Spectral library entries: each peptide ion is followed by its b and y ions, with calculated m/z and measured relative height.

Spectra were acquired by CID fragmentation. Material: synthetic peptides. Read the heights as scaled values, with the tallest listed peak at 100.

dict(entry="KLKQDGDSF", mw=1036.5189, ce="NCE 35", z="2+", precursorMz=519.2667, mz_values=[166.086, 242.186, 253.118, 307.187, 335.698, 368.145, 370.281, 393.211, 425.167, 436.727, 455.219, 498.340, 540.194, 613.367, 668.252, 670.388, 785.415, 796.347, 872.447, 909.431], intensity_values=[27, 23, 81, 3, 3, 6, 43, 55, 9, 66, 11, 28, 20, 85, 26, 8, 100, 52, 15, 62], label=["y1", "b2", "y2", "b5++", "b6++", "y3", "b3", "b7++", "y4", "b8++", "y8++", "b4", "y5", "b5", "y6", "b6", "b7", "y7", "b8", "y8"])

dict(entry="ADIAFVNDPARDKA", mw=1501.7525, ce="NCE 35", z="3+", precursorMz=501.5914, mz_values=[167.092, 187.071, 218.150, 245.143, 300.155, 329.188, 333.177, 371.193, 443.723, 489.278, 493.257, 518.261, 560.315, 566.791, 602.309, 617.329, 643.312, 657.368, 658.852, 707.360, 716.365, 731.372, 772.395, 846.399, 886.438, 943.452], intensity_values=[1, 9, 1, 1, 19, 6, 1, 21, 18, 7, 35, 8, 2, 99, 100, 4, 2, 4, 57, 5, 10, 1, 1, 1, 1, 1], label=["y3++", "b2", "y2", "y4++", "b3", "y6++", "y3", "b4", "y8++", "y4", "y9++", "b5", "y5", "y10++", "y11++", "b6", "b12++", "y6", "y12++", "b13++", "y13++", "b7", "y7", "b8", "y8", "b9"])

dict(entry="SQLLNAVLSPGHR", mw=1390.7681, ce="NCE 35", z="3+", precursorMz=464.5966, mz_values=[156.593, 175.119, 185.103, 216.098, 233.630, 277.146, 312.178, 329.182, 333.688, 369.199, 383.222, 418.741, 442.266, 466.252, 475.762, 532.304, 553.284, 556.309, 609.336, 627.346, 652.875, 666.368, 726.414, 765.437, 836.474, 839.499, 926.531, 950.517], intensity_values=[1, 5, 1, 49, 15, 11, 3, 18, 8, 6, 4, 6, 8, 3, 15, 100, 31, 2, 2, 13, 2, 31, 10, 3, 1, 3, 1, 1], label=["y2++", "y1", "y3++", "b2", "y4++", "y5++", "y2", "b3", "y6++", "y3", "y7++", "y8++", "b4", "y4", "y9++", "y10++", "y5", "b5", "b12++", "b6", "y12++", "y6", "b7", "y7", "y8", "b8", "b9", "y9"])

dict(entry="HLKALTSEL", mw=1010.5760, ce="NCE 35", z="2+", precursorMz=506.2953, mz_values=[251.150, 261.145, 282.187, 332.711, 348.177, 376.227, 379.245, 381.224, 437.766, 440.748, 449.224, 450.282, 562.308, 563.366, 633.345, 664.414, 751.446, 761.440, 874.524, 880.489], intensity_values=[24, 4, 1, 3, 6, 5, 7, 4, 1, 100, 33, 45, 3, 15, 2, 17, 15, 38, 17, 7], label=["b2", "y2", "b5++", "b6++", "y3", "b7++", "b3", "y7++", "y8++", "b8++", "y4", "b4", "y5", "b5", "y6", "b6", "b7", "y7", "y8", "b8"])

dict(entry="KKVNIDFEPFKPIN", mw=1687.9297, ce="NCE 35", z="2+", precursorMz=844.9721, mz_values=[246.145, 257.197, 343.198, 356.266, 422.732, 423.248, 470.309, 471.293, 496.266, 536.295, 583.393, 609.830, 610.322, 618.361, 667.343, 673.877, 698.420, 715.414, 722.403, 778.945, 780.925, 974.531, 991.525, 1071.583, 1106.552, 1218.652, 1219.636, 1333.679, 1346.747, 1432.747, 1443.799, 1560.842], intensity_values=[1, 1, 21, 3, 1, 1, 3, 6, 2, 2, 27, 3, 3, 3, 2, 12, 42, 42, 9, 100, 36, 59, 25, 2, 19, 17, 16, 7, 62, 9, 1, 1], label=["y2", "b2", "y3", "b3", "y7++", "b7++", "b4", "y4", "y8++", "b9++", "b5", "b10++", "y10++", "y5", "y11++", "b11++", "b6", "y6", "b12++", "b13++", "y13++", "b8", "y8", "b9", "y9", "b10", "y10", "y11", "b11", "y12", "b12", "y13"])

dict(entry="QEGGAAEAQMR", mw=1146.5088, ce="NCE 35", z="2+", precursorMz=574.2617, mz_values=[175.119, 258.108, 306.159, 315.130, 353.171, 372.151, 388.690, 417.200, 434.218, 443.188, 445.711, 505.255, 510.232, 514.226, 634.298, 643.268, 705.335, 714.305, 776.372, 833.393, 842.364, 890.415, 973.404, 1019.457], intensity_values=[5, 11, 26, 3, 1, 2, 2, 3, 34, 10, 16, 94, 3, 5, 96, 4, 100, 3, 13, 7, 2, 49, 3, 1], label=["y1", "b2", "y2", "b3", "y6++", "b4", "y7++", "y8++", "y3", "b5", "y9++", "y4", "y10++", "b6", "y5", "b7", "y6", "b8", "y7", "y8", "b9", "y9", "b10", "y10"])

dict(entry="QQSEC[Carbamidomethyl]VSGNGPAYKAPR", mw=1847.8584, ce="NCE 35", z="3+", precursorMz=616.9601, mz_values=[172.108, 175.119, 236.156, 257.124, 272.172, 343.209, 344.156, 353.206, 430.243, 471.304, 473.199, 487.264, 515.775, 559.291, 633.230, 634.367, 688.841, 705.404, 732.298, 753.362, 789.354, 796.878, 802.457, 819.330, 859.478, 860.907, 876.352, 973.521, 990.395, 1030.543, 1047.416, 1117.575, 1144.469], intensity_values=[1, 2, 3, 4, 5, 7, 3, 6, 24, 13, 12, 14, 40, 100, 9, 9, 66, 7, 15, 18, 12, 54, 20, 5, 7, 8, 2, 5, 2, 8, 2, 2, 1], label=["y3++", "y1", "y4++", "b2", "y2", "y3", "b3", "y6++", "y8++", "y4", "b4", "y9++", "y10++", "y11++", "b5", "y5", "y13++", "y6", "b6", "y14++", "b15++", "y15++", "y7", "b7", "y8", "y16++", "b8", "y9", "b9", "y10", "b10", "y11", "b11"])

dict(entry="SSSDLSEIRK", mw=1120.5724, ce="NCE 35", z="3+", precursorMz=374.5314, mz_values=[147.113, 175.071, 262.103, 273.174, 303.214, 316.690, 377.130, 416.298, 474.261, 488.241, 490.214, 517.777, 545.341, 577.246, 632.373, 706.289, 745.457, 819.373, 860.484], intensity_values=[53, 89, 2, 3, 4, 1, 1, 31, 16, 5, 2, 100, 11, 1, 12, 1, 1, 1, 1], label=["y1", "b2", "b3", "y4++", "y2", "y5++", "b4", "y3", "y8++", "b9++", "b5", "y9++", "y4", "b6", "y5", "b7", "y6", "b8", "y7"])

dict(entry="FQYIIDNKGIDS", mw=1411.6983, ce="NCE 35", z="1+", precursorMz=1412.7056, mz_values=[391.182, 439.198, 519.277, 552.282, 633.320, 665.366, 748.347, 780.393, 861.431, 894.436, 974.515, 1022.531, 1079.552, 1137.579, 1192.636, 1307.663], intensity_values=[1, 7, 8, 10, 25, 10, 16, 9, 13, 5, 7, 7, 26, 15, 51, 100], label=["y4", "b3", "y5", "b4", "y6", "b5", "y7", "b6", "y8", "b7", "y9", "b8", "b9", "y10", "b10", "b11"])

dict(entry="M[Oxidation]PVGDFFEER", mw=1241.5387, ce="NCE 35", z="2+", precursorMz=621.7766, mz_values=[175.119, 245.095, 304.162, 344.164, 364.174, 401.185, 433.204, 450.198, 499.733, 516.212, 548.259, 580.273, 663.281, 727.341, 810.349, 842.368, 899.389, 939.392, 998.458, 1068.434, 1095.510], intensity_values=[1, 16, 25, 26, 2, 3, 21, 1, 6, 8, 13, 34, 3, 31, 2, 15, 100, 15, 38, 4, 9], label=["y1", "b2", "y2", "b3", "y5++", "b4", "y3", "y7++", "y8++", "b5", "y9++", "y4", "b6", "y5", "b7", "y6", "y7", "b8", "y8", "b9", "y9"])

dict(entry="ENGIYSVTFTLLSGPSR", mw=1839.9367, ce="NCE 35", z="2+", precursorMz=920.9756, mz_values=[301.114, 359.204, 414.198, 416.225, 489.274, 503.257, 539.798, 577.262, 589.332, 616.341, 664.294, 714.380, 729.425, 763.362, 770.922, 799.433, 830.473, 856.454, 864.410, 977.541, 1011.478, 1078.589, 1112.526, 1177.658, 1225.610, 1264.690, 1338.694, 1425.726, 1427.753, 1540.837, 1597.858, 1666.832], intensity_values=[3, 7, 3, 53, 1, 57, 1, 3, 1, 44, 3, 1, 24, 9, 3, 3, 46, 7, 10, 36, 8, 100, 6, 21, 7, 47, 24, 33, 55, 1, 3, 1], label=["b3", "y3", "b4", "y4", "y9++", "y5", "y10++", "b5", "y11++", "y6", "b6", "y13++", "y7", "b7", "y14++", "y15++", "y8", "y16++", "b8", "y9", "b9", "y10", "b10", "y11", "b11", "y12", "b12", "b13", "y13", "y14", "y15", "b16"])

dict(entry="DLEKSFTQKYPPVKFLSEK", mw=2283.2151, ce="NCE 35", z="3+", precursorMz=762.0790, mz_values=[229.118, 276.155, 287.148, 312.174, 358.161, 363.187, 376.221, 411.206, 425.755, 474.282, 475.235, 476.271, 486.256, 539.282, 573.288, 604.340, 620.814, 623.340, 668.387, 669.340, 717.867, 720.356, 732.417, 751.435, 767.401, 821.404, 831.448, 850.503, 856.475, 899.991, 904.983, 947.556, 949.463, 961.525, 964.038, 1005.041, 1028.559, 1044.609, 1077.557, 1207.672, 1240.621, 1335.767, 1337.674, 1463.826, 1533.795], intensity_values=[4, 2, 1, 2, 7, 5, 1, 1, 2, 12, 5, 3, 6, 3, 7, 29, 39, 10, 12, 20, 9, 24, 13, 28, 1, 6, 7, 6, 10, 30, 6, 33, 18, 13, 10, 5, 22, 100, 17, 12, 19, 1, 1, 1, 1], label=["b2", "y2", "b5++", "y5++", "b3", "y3", "y6++", "b7++", "y7++", "y8++", "b8++", "y4", "b4", "b9++", "b5", "y10++", "b10++", "y5", "y11++", "b11++", "b12++", "b6", "y12++", "y6", "b13++", "b7", "b14++", "y7", "y14++", "y15++", "b15++", "y8", "b8", "b16++", "y16++", "b17++", "y17++", "y9", "b9", "y10", "b10", "y11", "b11", "y12", "b13"])

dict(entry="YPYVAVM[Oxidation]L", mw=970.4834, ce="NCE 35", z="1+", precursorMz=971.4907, mz_values=[279.137, 378.206, 424.187, 449.243, 523.255, 548.311, 594.292, 693.361, 711.375, 808.427, 840.396], intensity_values=[2, 5, 8, 5, 22, 10, 40, 100, 6, 6, 48], label=["y2", "y3", "b3", "y4", "b4", "y5", "b5", "b6", "y6", "y7", "b7"])